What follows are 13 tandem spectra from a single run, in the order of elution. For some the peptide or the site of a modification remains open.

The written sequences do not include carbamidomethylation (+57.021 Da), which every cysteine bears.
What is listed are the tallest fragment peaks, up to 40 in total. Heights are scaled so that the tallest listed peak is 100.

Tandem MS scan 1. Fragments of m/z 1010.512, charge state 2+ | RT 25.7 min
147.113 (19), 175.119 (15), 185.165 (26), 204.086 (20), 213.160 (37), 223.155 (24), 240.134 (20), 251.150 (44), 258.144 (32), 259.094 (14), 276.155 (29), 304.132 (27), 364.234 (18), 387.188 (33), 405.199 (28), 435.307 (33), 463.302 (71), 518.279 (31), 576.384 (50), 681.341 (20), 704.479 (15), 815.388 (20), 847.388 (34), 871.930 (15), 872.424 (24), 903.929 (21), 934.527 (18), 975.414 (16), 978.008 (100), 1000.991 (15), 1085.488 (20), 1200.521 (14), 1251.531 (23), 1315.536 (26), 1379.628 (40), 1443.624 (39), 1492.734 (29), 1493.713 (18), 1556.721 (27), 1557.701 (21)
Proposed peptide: VILHLKDDQM[Oxidation]EYLEEK with an M+1 precursor, near certain, 99%
Fragment ions: 978.008 -> prec-64(2+), 463.302 -> b4, 576.384 -> b5, 251.150 -> int(LH), 1379.628 -> y11-64, 1443.624 -> y11, 213.160 -> b2, 847.388 -> y13(2+), 387.188 -> y3-18, 435.307 -> a4, 258.144 -> y2-18, 518.279 -> y4, 276.155 -> y2, 405.199 -> y3, 1556.721 -> y12, 1315.536 -> y10, 185.165 -> a2, 223.155 -> int(LH-28), 872.424 -> b14(2+), 1251.531 -> y10-64, 903.929 -> y14(2+), 815.388 -> y13-64(2+), 1085.488 -> y8, 681.341 -> y5, 147.113 -> y1, 364.234 -> int(ILH), 934.527 -> b8, 1000.991 -> prec-18(2+), 871.930 -> y14-64(2+), 704.479 -> b6, 259.094 -> int(EE), 1200.521 -> y9

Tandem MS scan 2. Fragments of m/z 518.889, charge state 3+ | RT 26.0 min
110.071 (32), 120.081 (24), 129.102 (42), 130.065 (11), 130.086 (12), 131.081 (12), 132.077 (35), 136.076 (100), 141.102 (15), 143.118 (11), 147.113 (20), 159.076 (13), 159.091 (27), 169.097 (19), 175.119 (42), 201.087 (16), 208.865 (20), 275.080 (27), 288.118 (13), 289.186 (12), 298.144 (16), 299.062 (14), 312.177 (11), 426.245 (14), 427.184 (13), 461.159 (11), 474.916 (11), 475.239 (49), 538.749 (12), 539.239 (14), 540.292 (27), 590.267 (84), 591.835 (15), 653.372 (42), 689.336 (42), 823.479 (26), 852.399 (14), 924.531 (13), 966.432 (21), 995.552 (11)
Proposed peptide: NCWQNYVDFH[Oxidation]R, toss-up, 40% / something unlisted, toss-up, 60%
Fragment ions: 136.076 -> imm. Y, 590.267 -> y4, 475.239 -> y3, 175.119 -> y1, 689.336 -> y5, 110.071 -> imm. H, 275.080 -> b2, 159.091 -> imm. W, 120.081 -> imm. F, 966.432 -> y7, 852.399 -> y6, 539.239 -> y8-17(2+), 538.749 -> y8-18(2+), 461.159 -> b3

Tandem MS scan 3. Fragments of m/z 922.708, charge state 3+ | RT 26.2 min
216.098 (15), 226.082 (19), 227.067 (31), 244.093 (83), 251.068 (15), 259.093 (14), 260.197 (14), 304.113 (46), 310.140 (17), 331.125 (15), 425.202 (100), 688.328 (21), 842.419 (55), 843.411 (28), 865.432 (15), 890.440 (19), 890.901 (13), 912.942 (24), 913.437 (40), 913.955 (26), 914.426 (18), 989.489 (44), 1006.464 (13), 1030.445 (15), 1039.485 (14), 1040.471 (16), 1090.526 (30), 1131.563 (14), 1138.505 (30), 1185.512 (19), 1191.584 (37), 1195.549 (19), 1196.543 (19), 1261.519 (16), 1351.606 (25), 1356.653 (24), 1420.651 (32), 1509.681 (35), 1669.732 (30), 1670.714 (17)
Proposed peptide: DQSCTDFNQCGTCTTFGECHVIK with an M+1 precursor, very likely, 85% / something unlisted, long shot, 15%
Fragment ions: 244.093 -> b2, 842.419 -> y7, 989.489 -> y8, 1191.584 -> y10, 1509.681 -> y13, 227.067 -> b2-17, 1090.526 -> y9, 1351.606 -> y11, 226.082 -> b2-18, 1261.519 -> y21(2+), 216.098 -> a2, 331.125 -> b3, 260.197 -> y2

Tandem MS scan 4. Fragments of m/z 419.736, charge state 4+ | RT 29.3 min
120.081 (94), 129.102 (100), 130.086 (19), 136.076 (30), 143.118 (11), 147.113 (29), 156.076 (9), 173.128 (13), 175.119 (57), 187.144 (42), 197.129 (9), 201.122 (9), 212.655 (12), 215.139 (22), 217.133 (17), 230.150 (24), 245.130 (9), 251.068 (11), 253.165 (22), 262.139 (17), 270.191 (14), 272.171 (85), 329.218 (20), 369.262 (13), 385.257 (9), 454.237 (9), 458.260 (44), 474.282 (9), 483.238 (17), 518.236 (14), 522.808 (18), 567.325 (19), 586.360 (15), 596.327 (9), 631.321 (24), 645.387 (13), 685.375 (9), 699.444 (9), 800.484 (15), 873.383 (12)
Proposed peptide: DKTLKITETLENNR with an M+1 precursor, long shot, 30% / SLNLTEKDSFRLPR, long shot, 15% / something unlisted, toss-up, 55%
More than one sequence is compatible with the scan.
Fragment ions for the first candidate: 175.119 -> y1, 458.260 -> b4, 800.484 -> b7, 586.360 -> b5, 699.444 -> b6, 685.375 -> b12-17(2+)

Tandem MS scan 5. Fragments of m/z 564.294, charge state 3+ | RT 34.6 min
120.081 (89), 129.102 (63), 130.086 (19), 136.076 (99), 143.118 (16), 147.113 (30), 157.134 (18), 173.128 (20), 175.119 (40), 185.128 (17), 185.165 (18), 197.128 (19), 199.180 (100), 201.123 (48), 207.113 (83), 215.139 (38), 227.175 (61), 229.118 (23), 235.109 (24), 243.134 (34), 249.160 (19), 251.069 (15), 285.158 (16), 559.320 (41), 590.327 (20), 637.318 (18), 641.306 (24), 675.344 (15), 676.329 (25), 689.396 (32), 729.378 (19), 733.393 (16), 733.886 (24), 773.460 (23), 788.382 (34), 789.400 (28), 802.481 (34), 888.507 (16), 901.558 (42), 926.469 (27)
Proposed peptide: EVYLGGGIIFGHTGNR with an M+1 precursor, toss-up, 55% / something unlisted, toss-up, 45%
Fragment ions: 136.076 -> imm. Y, 120.081 -> imm. F, 201.123 -> a2, 175.119 -> y1, 788.382 -> y7, 789.400 -> b8, 676.329 -> b7, 641.306 -> y6, 229.118 -> b2

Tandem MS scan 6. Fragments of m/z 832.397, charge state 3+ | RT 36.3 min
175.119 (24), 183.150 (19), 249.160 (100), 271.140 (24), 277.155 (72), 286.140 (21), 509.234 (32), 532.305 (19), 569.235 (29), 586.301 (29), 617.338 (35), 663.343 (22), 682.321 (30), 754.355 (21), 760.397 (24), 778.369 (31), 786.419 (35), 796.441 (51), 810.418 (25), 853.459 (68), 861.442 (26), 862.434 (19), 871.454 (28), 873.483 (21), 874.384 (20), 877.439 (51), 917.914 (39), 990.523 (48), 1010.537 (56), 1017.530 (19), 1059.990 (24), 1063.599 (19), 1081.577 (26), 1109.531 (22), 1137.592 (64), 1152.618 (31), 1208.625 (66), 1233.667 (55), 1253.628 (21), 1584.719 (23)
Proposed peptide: IYVGNLSYDTDNESLKICFDK with an M+1 precursor, near certain, 99%
Fragment ions: 249.160 -> a2, 277.155 -> b2, 1010.537 -> y8, 917.914 -> y15(2+), 682.321 -> y5, 569.235 -> y4, 810.418 -> y6, 1059.990 -> y18(2+), 271.140 -> int(VGN), 1584.719 -> y13, 1109.531 -> y19(2+), 1253.628 -> y10, 874.384 -> y14(2+)

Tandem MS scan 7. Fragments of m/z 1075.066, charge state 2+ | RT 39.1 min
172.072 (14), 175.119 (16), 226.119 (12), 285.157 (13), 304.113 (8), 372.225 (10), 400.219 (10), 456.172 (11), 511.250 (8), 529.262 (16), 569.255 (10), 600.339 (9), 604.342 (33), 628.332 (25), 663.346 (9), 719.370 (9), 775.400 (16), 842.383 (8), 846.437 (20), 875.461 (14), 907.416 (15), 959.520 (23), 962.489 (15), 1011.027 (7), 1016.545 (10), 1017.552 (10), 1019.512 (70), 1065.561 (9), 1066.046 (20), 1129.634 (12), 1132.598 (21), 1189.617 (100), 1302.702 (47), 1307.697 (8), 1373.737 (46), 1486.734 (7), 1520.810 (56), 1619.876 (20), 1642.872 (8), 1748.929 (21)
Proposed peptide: DKGVEVFALGIGSGVDTSQLR with an M+1 precursor, near certain, 99%
Fragment ions: 1189.617 -> y12, 1019.512 -> y10, 1520.810 -> y15, 1302.702 -> y13, 1373.737 -> y14, 604.342 -> y5, 628.332 -> b6, 959.520 -> b9, 1132.598 -> y11, 1748.929 -> y17, 1619.876 -> y16, 846.437 -> b8, 529.262 -> b5, 775.400 -> b7, 175.119 -> y1, 962.489 -> y9, 875.461 -> y8, 226.119 -> b2-18, 1129.634 -> b11, 1017.552 -> b10 13C, 400.219 -> b4, 372.225 -> a4, 1016.545 -> b10, 600.339 -> a6, 719.370 -> y6, 1065.561 -> prec-18(2+), 304.113 -> int(DTS), 511.250 -> b5-18

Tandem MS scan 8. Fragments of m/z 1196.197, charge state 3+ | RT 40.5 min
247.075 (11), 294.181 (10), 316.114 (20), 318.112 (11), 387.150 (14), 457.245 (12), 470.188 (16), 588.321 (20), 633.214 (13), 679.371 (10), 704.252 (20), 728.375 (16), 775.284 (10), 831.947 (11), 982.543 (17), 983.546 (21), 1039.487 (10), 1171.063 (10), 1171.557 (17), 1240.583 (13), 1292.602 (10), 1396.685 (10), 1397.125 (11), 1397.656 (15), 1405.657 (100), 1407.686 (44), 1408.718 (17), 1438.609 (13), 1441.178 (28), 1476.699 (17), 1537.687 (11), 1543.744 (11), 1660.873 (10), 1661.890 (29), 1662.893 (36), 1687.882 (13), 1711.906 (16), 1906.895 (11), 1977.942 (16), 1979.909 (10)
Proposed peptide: DMADEAAAPEQDTYVAAYEFRPEEEGELYFK with an M+2 precursor, very likely, 90%
Fragment ions: 1405.657 -> y23(2+), 1441.178 -> y24(2+), 704.252 -> b7, 316.114 -> int(ADE), 1171.557 -> y19(2+) 13C, 1476.699 -> y25(2+), 1977.942 -> y16, 470.188 -> int(PEQD), 387.150 -> int(ADEA), 633.214 -> b6, 1240.583 -> y10, 457.245 -> y3, 1543.744 -> y12, 1397.125 -> y23-17(2+), 247.075 -> b2, 1906.895 -> y15, 318.112 -> b3, 1292.602 -> y21(2+), 775.284 -> b8, 1171.063 -> y19(2+), 1396.685 -> y11, 294.181 -> y2

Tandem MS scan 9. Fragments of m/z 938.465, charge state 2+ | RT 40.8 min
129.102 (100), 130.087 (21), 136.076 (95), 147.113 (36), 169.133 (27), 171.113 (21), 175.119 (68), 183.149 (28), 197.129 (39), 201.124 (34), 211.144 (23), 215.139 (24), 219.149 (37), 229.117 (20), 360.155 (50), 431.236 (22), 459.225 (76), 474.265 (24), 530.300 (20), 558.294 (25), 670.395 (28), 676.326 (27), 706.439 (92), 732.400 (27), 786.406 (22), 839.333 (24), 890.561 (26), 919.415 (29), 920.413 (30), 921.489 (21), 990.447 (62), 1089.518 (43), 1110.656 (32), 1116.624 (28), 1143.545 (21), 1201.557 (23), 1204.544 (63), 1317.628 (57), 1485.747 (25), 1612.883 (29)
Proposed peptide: VPFDVIDVAQDSDALDR with an M+1 precursor, near certain, 99%
Fragment ions: 459.225 -> b4, 175.119 -> y1, 1204.544 -> y11, 990.447 -> y9, 1317.628 -> y12, 360.155 -> int(PFD), 1089.518 -> y10, 197.129 -> b2, 920.413 -> y8 13C, 919.415 -> y8, 676.326 -> y6, 169.133 -> a2, 558.294 -> b5, 474.265 -> y4, 786.406 -> b7, 530.300 -> a5

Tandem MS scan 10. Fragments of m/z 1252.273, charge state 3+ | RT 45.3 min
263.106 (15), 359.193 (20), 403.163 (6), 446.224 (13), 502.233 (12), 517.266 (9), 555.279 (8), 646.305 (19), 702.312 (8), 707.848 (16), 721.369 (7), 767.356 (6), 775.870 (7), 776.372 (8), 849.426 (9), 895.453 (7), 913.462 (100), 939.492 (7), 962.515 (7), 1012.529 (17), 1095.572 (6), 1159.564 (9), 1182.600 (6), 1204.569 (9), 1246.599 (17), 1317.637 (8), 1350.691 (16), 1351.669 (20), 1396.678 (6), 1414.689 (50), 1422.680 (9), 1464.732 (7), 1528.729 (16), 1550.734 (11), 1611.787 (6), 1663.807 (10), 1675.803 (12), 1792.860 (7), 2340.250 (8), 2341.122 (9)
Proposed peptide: MVLDENPKNYFAQIEQSAFNPASM[Oxidation]VPGIEASPDK with an M+1 precursor, near certain, 98%
Fragment ions: 913.462 -> y9, 1414.689 -> y14, 359.193 -> y3, 646.305 -> y6, 1012.529 -> y10, 1246.599 -> y12, 1350.691 -> y14-64, 1528.729 -> y15, 707.848 -> y14(2+), 446.224 -> y4, 502.233 -> int(PASM[Oxidation]V), 1675.803 -> y16, 1550.734 -> b13, 1663.807 -> b14, 1204.569 -> b10, 517.266 -> y5, 1422.680 -> b12, 1159.564 -> y11, 776.372 -> b13(2+) 13C, 702.312 -> b6, 1317.637 -> y13, 555.279 -> int(PGIEAS), 1792.860 -> b15, 775.870 -> b13(2+), 721.369 -> int(PKNYFA), 895.453 -> y9-18, 1464.732 -> y15-64, 403.163 -> int(PASM[Oxidation]), 767.356 -> b13-17(2+), 1182.600 -> y12-64, 1095.572 -> y11-64, 1396.678 -> y14-18

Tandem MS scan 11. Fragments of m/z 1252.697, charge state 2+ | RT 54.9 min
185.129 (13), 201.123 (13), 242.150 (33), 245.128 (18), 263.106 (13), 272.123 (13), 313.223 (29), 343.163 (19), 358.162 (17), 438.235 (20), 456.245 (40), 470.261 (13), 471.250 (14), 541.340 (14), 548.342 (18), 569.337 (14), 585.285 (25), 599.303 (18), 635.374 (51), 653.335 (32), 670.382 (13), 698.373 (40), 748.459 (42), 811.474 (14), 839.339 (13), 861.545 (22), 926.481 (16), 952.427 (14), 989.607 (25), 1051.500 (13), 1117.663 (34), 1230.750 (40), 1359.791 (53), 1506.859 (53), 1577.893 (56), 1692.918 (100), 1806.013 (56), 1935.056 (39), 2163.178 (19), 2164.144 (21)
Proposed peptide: LAGVDLEIDAFELQQILSTATKK with an M+1 precursor, near certain, 99%
Fragment ions: 1692.918 -> y15, 1806.013 -> y16, 1577.893 -> y14, 1359.791 -> y12, 1506.859 -> y13, 635.374 -> y6, 748.459 -> y7, 698.373 -> b7, 1230.750 -> y11, 456.245 -> b5, 1935.056 -> y17, 1117.663 -> y10, 242.150 -> b3, 989.607 -> y9, 861.545 -> y8, 438.235 -> b5-18, 2163.178 -> y19, 343.163 -> int(AGVD), 548.342 -> y5, 358.162 -> int(DLE), 926.481 -> b9, 471.250 -> int(DLEI), 541.340 -> a6, 569.337 -> b6, 185.129 -> b2, 670.382 -> a7, 272.123 -> int(GVD), 201.123 -> int(LS)

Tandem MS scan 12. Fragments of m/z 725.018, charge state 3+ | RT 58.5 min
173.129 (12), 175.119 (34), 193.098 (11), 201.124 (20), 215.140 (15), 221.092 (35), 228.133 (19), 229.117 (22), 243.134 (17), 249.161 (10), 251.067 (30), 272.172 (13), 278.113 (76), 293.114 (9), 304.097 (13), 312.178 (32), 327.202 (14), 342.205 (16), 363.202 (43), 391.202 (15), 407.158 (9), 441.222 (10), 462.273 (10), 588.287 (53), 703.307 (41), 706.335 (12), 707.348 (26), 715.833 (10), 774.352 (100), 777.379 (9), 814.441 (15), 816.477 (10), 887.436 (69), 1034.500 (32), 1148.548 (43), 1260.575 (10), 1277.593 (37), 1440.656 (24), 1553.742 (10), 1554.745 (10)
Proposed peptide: YGGLVELYENFLADFEHR with an M+1 precursor, near certain, 99%
Fragment ions: 774.352 -> y6, 278.113 -> b3, 887.436 -> y7, 588.287 -> y4, 363.202 -> a4, 1148.548 -> y9, 1277.593 -> y10, 221.092 -> b2, 175.119 -> y1, 312.178 -> y2, 1034.500 -> y8, 1440.656 -> y11, 229.117 -> int(VE), 201.124 -> int(VE-28), 228.133 -> int(GGL), 243.134 -> int(EL), 342.205 -> int(LVE), 391.202 -> b4, 215.140 -> int(EL-28), 327.202 -> int(GGLV), 193.098 -> a2, 1554.745 -> y12 13C, 441.222 -> y3, 1260.575 -> y10-17, 1553.742 -> y12, 777.379 -> y12(2+), 407.158 -> int(YEN), 293.114 -> int(YE)

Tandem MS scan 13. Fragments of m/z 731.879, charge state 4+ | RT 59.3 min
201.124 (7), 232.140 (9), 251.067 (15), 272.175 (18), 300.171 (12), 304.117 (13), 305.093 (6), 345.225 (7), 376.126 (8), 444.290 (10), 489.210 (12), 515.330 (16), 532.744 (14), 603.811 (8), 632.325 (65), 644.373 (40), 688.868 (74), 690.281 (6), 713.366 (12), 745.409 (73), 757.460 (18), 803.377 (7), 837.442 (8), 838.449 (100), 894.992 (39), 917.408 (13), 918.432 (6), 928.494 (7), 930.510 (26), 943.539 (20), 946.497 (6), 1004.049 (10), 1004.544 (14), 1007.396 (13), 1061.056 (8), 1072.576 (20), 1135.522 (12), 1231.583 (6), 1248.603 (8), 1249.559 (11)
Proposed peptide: CGSAISNLNFAIWILGNFGTVEEVRR with an M+1 precursor, near certain, 99%
Fragment ions: 838.449 -> y14(2+), 688.868 -> y12(2+), 745.409 -> y13(2+), 632.325 -> y11(2+), 894.992 -> y15(2+), 930.510 -> y16(2+), 272.175 -> int(IW-28), 1004.544 -> y17(2+) 13C, 917.408 -> b9, 300.171 -> int(IW), 1135.522 -> b11, 489.210 -> b5, 1004.049 -> y17(2+), 376.126 -> b4, 1061.056 -> y18(2+), 603.811 -> y10(2+), 1248.603 -> b12, 201.124 -> int(IS), 928.494 -> y8-17, 803.377 -> b8, 305.093 -> b3, 690.281 -> b7, 1231.583 -> b12-17

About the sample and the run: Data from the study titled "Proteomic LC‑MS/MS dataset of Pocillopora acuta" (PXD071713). Biological source: Pocillopora acuta. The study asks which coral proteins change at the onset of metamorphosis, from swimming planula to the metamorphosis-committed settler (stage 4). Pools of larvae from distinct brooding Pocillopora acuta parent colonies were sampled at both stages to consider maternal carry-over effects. Experimental condition: material: whole larvae (pool of 10); time: stage 4 settler. Protease used: trypsin. Fragmentation was carried out by HCD, with Q Exactive HF as the instrument.